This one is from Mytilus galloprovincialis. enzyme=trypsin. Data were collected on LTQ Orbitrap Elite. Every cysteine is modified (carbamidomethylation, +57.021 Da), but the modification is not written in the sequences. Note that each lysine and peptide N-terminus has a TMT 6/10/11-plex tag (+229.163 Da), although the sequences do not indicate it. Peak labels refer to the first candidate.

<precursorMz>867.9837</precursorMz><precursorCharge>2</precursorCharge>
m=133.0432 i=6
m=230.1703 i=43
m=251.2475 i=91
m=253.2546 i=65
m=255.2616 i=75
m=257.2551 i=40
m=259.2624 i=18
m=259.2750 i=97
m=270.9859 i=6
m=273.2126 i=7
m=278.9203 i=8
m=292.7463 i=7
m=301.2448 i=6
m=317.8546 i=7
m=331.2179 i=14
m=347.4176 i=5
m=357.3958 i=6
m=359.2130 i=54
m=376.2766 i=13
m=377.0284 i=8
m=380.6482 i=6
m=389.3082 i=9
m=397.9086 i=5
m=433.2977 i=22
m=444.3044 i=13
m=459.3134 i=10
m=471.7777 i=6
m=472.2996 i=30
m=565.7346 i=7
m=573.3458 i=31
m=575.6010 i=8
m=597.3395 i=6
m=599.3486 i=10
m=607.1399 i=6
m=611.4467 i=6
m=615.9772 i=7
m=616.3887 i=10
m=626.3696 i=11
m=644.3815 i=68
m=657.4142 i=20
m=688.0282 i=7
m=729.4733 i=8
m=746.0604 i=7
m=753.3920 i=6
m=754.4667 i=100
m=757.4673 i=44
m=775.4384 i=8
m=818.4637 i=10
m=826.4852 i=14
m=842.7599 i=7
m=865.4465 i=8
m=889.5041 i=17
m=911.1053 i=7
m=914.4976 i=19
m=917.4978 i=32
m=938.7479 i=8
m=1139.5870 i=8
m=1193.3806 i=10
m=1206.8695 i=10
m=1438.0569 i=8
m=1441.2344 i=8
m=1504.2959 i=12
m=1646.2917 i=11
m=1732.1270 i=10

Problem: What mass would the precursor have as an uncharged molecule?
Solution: 1733.953 Da, the result of (m/z minus 1.00728) times 2.

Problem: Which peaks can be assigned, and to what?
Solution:
376.2766: y1
818.4637: y5
359.2130: b1
472.2996: b2
573.3458: b3
644.3815: b4
757.4673: b5
917.4978: b6
459.3134: y2-CH4SO
657.4142: y4-CH4SO
754.4667: y5-CH4SO
914.4976: y6-CH4SO
626.3696: b4-H2O
331.2179: a1
444.3044: a2
616.3887: a4
729.4733: a5
889.5041: a6
133.0432: C(cam) immonium
230.1703: cleaved tag

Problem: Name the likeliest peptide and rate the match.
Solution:
1) EITALCPPTM(+15.99)K (prob. 0.98)

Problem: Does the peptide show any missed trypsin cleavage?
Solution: No.

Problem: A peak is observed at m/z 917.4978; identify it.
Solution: m/z 917.4978 represents b6, namely the first 6 residues (EITALC), charge 1+.

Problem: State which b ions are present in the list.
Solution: b1, b2, b3, b4, b5 and b6.

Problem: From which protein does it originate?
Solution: Actin beta/gamma 1 (MGAL_10B046341, A0A8B6ERS1), residues 317 to 327.